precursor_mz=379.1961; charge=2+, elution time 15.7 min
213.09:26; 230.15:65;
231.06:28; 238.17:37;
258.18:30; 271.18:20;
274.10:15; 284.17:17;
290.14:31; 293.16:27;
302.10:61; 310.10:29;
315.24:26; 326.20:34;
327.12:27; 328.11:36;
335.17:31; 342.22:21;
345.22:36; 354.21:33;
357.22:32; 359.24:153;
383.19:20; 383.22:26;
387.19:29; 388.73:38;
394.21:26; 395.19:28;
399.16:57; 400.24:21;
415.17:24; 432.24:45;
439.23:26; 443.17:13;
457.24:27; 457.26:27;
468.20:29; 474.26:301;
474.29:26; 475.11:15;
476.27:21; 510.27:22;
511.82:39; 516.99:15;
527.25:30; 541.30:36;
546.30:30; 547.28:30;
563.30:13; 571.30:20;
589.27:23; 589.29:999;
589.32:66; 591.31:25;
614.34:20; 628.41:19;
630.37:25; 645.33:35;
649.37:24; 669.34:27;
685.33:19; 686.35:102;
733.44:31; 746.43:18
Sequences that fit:
  APDDAIR: 0.95
Mods: none
Molecular formula: C31H52N10O12
Calculated mass: 756.3766 Da
Intensity explained: 52%
Protein: SAM-dependent methyltransferase (CCNA_02530, A0A0H3CA07)
Precursor neutral mass: 756.378 Da
Peak assignments: 589.29 y(5) | 474.26 y(4) | 359.24 y(3) | 686.35 y(6) | 302.10 DDA internal | 328.11 PDD internal | 231.06 DD internal | 342.22 y(3)-NH3 | 271.18 y(2)-NH3

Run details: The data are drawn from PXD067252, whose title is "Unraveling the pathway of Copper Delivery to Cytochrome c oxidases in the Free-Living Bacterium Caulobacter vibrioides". The sample analysed here came from Caulobacter vibrioides NA1000. Sample details: strain: NA1000; material: whole cells. Digest: trypsin. Measurements were performed with timsTOF Pro as the instrument.